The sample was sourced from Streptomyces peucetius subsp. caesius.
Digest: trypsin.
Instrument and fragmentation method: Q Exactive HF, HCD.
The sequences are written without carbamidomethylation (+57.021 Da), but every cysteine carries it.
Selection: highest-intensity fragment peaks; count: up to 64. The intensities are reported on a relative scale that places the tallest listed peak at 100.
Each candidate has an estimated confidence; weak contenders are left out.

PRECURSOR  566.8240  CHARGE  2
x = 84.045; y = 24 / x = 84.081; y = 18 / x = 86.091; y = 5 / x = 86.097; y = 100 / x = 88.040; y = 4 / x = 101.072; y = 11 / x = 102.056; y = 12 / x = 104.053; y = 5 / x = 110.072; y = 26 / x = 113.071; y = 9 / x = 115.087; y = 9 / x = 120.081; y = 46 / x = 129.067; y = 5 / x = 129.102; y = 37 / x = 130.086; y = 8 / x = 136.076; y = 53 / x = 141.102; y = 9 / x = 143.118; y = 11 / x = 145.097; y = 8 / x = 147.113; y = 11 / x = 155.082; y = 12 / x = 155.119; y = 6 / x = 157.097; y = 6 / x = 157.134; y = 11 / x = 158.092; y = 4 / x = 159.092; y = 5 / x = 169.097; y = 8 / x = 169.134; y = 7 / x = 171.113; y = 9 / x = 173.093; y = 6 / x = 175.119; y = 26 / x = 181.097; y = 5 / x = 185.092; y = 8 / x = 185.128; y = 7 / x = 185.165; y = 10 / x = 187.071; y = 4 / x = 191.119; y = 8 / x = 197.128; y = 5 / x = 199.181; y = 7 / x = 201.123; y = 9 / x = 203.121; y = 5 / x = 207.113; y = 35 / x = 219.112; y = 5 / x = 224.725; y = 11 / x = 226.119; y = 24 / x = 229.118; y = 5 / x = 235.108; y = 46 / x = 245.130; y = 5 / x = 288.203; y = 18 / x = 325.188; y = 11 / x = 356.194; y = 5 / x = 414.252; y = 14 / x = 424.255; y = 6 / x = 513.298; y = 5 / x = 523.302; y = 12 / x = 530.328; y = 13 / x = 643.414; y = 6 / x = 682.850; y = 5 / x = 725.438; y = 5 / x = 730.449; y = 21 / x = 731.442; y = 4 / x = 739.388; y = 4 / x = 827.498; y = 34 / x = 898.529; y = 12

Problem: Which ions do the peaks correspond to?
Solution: y1 = 175.119; y2 = 288.203; y4 = 530.328; y5 = 643.414; y6 = 730.449; y7 = 827.498; y7++ = 414.252; y8 = 898.529; b2 = 235.108; y1-NH3 = 158.092; y4-NH3 = 513.298; a2 = 207.113; internal AP-CO = 141.102; internal PS-CO = 157.097; internal AP = 169.097; internal PS = 185.092; internal SL = 201.123; immonium E-H2O = 84.045; immonium L/I = 86.097; immonium E = 102.056; immonium Y = 136.076

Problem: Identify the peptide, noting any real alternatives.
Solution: YAAPSLLEIR
Reliability: near certain

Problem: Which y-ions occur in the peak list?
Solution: y1, y2, y4, y5, y6, y7 and y8.

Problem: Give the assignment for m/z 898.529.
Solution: m/z 898.529 is due to y8, that is, the last 8 residues (APSLLEIR), charge 1+.

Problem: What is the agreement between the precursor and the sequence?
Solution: The theoretical m/z is 566.8217, which gives an error of +4.1 ppm.

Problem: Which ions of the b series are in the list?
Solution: b2.